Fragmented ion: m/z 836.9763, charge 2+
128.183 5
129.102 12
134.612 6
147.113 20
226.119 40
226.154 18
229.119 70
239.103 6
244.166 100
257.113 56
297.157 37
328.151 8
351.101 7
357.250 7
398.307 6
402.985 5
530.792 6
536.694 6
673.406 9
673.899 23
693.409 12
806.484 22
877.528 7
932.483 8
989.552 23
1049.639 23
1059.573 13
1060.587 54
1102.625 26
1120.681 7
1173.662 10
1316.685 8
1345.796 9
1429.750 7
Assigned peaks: y1 at 147.113, y2 at 244.166, y3 at 357.250, y9 at 1049.639, y10 at 1120.681, y12 at 1345.796, y12++ at 673.406, b2 at 257.113, b3 at 328.151, b12 at 1316.685, y1-H2O at 129.102, y2-H2O at 226.154, b2-H2O at 239.103, a2 at 229.119, internal PQ at 226.119, internal APQ at 297.157, internal PVHFLV at 693.409
Best match: [Acetyl]-DVAPQAPVHFLVIPK
Match confidence: about even, 60%
Other possibilities: none
Measured neutral mass: 1671.938 Da

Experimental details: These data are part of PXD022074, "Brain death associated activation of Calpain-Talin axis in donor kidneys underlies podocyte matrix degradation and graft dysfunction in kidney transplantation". In terms of species, the sample is from Homo sapiens. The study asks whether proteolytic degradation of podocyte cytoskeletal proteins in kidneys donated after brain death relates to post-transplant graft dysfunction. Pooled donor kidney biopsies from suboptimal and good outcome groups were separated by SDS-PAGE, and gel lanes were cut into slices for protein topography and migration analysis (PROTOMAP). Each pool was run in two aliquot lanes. Sample conditions: run type: fraction series; material: kidney cortex biopsy, pooled; fraction: gel slice 22. Proteins were subjected to digestion with trypsin. MS instrument: Q Exactive HF.